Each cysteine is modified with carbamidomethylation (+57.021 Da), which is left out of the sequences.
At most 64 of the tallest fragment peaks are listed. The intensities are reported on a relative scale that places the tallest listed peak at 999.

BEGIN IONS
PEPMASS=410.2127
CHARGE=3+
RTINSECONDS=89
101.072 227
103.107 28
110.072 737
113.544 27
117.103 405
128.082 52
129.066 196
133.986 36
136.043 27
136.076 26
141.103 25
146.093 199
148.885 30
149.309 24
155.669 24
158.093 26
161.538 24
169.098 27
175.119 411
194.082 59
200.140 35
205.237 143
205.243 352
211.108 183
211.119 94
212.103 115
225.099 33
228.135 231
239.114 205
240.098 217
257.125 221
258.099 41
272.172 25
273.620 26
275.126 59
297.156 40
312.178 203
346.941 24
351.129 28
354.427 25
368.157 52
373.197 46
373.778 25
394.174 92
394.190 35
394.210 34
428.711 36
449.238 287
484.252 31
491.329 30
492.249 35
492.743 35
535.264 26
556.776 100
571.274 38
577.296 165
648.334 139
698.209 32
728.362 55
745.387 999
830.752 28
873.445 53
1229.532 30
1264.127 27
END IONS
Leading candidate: VQQQPAQHHR (90%)
Modifications: none
Formula: C51H81N21O15
Monoisotopic mass: 1227.6221 Da
Precursor error: -4.7 ppm
Source protein: Zinc finger protein 281 (ZNF281, Q9Y2X9)
Taxon: Homo sapiens
Precursor neutral mass: 1227.616 Da
Peak assignments:
101.072	imm Q
110.072	imm H
141.103	int. PA-CO
158.093	y1-NH3
169.098	int. PA
175.119	y1
200.140	a2
211.108	b2-NH3
228.135	b2
257.125	int. QQ
275.126	int. HH
297.156	int. QPA
312.178	y2
373.197	y6^2+
428.711	y7-NH3^2+
449.238	y3
484.252	b4
492.743	y8-NH3^2+
556.776	y9-NH3^2+
571.274	int. PAQHH
577.296	y4
648.334	y5
728.362	y6-NH3
745.387	y6
873.445	y7

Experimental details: The sample was prepared from Homo sapiens. Deep site-specific mapping of SUMO2/3 acceptor lysines in human U2OS cells using a lysine-deficient (K0) SUMO enrichment strategy, with analysis of co-modification by phosphorylation and other PTMs. Replicate preparations in several series were analysed both unfractionated and as peptide fractions. Experimental condition: strain: U2OS; material: cells; method: Q Exactive HF; fraction: F1. Fragmentation mode: HCD.